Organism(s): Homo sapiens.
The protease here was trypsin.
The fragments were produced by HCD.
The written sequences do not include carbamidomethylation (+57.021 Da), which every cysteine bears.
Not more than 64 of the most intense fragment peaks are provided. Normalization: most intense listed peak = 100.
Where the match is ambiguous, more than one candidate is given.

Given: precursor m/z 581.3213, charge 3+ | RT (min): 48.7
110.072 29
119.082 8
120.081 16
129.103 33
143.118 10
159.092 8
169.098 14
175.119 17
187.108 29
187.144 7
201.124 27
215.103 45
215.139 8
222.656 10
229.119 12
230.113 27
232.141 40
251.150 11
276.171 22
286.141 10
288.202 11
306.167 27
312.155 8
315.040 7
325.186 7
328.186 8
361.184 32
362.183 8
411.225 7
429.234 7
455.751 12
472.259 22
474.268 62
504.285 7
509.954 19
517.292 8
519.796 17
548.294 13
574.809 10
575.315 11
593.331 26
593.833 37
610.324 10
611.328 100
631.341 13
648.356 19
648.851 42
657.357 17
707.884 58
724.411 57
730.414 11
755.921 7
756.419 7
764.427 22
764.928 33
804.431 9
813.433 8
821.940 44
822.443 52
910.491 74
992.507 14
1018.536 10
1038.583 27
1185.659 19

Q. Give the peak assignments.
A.
ion	m/z
y1	175.119
y2	232.141
y3	361.184
y4	474.268
y5	611.328
y5++	306.167
y6	724.411
y7	910.491
y7++	455.751
y8	1038.583
y8++	519.796
y9	1185.659
y9++	593.331
y10++	657.357
y11++	707.884
y11+++	472.259
y12++	764.427
y12+++	509.954
y13++	821.940
y13+++	548.294
b2	215.103
b3	328.186
b4	429.234
b8	1018.536
y10-H2O++	648.356
y10-NH3++	648.851
y13-NH3++	813.433
b4-H2O	411.225
a2	187.108
precursor-H2O+++	575.315
LT-CO internal	187.144
DL-CO internal	201.124
LT internal	215.139
DL internal	229.119
TQ internal	230.113
IH internal	251.150
FK internal	276.171
Imm-H	110.072
Imm-F	120.081
Imm-W	159.092
y9++ isotope	593.833
y12++ isotope	764.928
y13++ isotope	822.443

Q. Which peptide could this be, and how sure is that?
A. VDLTQFKWIHIEGR
Estimated confidence: 0.99
Lower-ranked matches: none found